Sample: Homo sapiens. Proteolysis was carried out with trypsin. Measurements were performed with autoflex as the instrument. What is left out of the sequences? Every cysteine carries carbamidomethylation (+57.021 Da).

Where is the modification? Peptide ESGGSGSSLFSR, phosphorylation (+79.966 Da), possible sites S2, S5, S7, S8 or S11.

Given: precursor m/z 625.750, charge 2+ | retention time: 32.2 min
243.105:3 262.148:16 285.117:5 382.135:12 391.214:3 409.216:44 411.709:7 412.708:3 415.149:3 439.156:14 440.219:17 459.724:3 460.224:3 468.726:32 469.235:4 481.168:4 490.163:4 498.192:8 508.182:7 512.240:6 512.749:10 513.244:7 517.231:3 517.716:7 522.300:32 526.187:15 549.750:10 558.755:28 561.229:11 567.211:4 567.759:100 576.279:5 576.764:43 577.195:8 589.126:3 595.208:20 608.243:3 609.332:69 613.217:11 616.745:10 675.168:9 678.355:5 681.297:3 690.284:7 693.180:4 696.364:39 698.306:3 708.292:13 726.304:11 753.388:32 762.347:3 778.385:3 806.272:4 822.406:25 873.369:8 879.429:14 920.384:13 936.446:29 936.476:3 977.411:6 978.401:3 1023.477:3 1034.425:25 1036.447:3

The location is S5: ESGGS(ph)GSSLFSR. The modification must be on S5, not on S7, to fit y_6 at 696.364 and y_7 at 753.388. y_10++ at 517.716, y_8 at 920.384 and y_10 at 1034.425 can be explained by S5 but not by S2. The modification must be on S5, not on S8, to fit y_5 at 609.332, y_6 at 696.364 and y_7 at 753.388.

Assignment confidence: 99%
Peak labels: 262.148 (y_2), 409.216 (y_3), 411.709 (y_8-H3PO4++), 440.219 (y_9-H3PO4++), 468.726 (y_10-H3PO4++), 512.240 (y_11-H3PO4++), 517.716 (y_10++), 522.300 (y_4), 561.229 (y_11++), 576.764 (parent-H3PO4++), 609.332 (y_5), 616.745 (parent-H2O++), 678.355 (y_6-H2O), 696.364 (y_6), 753.388 (y_7), 822.406 (y_8-H3PO4), 879.429 (y_9-H3PO4), 920.384 (y_8), 936.446 (y_10-H3PO4), 977.411 (y_9), 978.401 (b_11-H3PO4), 1023.477 (y_11-H3PO4), 1034.425 (y_10)